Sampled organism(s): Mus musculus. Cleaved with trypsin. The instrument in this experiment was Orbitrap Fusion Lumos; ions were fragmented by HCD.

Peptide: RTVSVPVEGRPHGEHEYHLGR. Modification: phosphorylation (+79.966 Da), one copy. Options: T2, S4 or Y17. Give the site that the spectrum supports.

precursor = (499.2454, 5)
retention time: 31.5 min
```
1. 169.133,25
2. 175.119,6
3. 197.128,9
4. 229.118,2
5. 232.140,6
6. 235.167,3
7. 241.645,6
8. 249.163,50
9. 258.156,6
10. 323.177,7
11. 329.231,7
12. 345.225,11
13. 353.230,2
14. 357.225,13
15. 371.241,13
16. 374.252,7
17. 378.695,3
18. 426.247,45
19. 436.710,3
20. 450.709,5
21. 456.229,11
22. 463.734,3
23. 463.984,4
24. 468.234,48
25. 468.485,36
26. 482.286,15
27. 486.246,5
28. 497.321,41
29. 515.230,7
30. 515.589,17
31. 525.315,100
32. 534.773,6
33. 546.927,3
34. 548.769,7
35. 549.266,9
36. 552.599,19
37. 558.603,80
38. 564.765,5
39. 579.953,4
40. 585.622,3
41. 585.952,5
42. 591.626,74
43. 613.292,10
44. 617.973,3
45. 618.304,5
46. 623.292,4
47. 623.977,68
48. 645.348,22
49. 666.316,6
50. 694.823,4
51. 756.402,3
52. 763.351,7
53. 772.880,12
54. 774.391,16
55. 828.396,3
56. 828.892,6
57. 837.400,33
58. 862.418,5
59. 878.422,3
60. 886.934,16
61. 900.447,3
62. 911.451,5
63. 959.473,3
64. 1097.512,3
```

The ion evidence from b(2) at 258.156 and b(3) at 357.225 matches a modified S4 and not a modification on T2. A fit to y(14) 3+ at 558.603, y(15) 3+ at 591.626 and y(16) 3+ at 623.977 is obtained with S4 and not with Y17. Site assignment: S4 (RTVS[+79.9663]VPVEGRPHGEHEYHLGR).

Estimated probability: 0.99
Peak identities: {"y(1)": 175.119, "y(2)": 232.140, "y(3)": 345.225, "y(4)": 482.286, "y(4) 2+": 241.645, "y(5)": 645.348, "y(5) 2+": 323.177, "y(6)": 774.391, "y(7)": 911.451, "y(7) 2+": 456.229, "y(9)": 1097.512, "y(9) 2+": 549.266, "y(11) 2+": 666.316, "y(13) 2+": 772.880, "y(13) 3+": 515.589, "y(14) 2+": 837.400, "y(14) 3+": 558.603, "y(15) 2+": 886.934, "y(15) 3+": 591.626, "y(16) 3+": 623.977, "b(2)": 258.156, "b(3)": 357.225, "b(5)": 623.292, "y(6)-H2O 2+": 378.695, "y(14)-H2O 2+": 828.396, "y(14)-NH3 2+": 828.892, "y(15)-NH3 2+": 878.422, "b(4)-H3PO4": 426.247, "b(5)-H3PO4": 525.315, "a(3)": 329.231, "internal VP-CO": 169.133, "internal VP": 197.128, "internal VE": 229.118}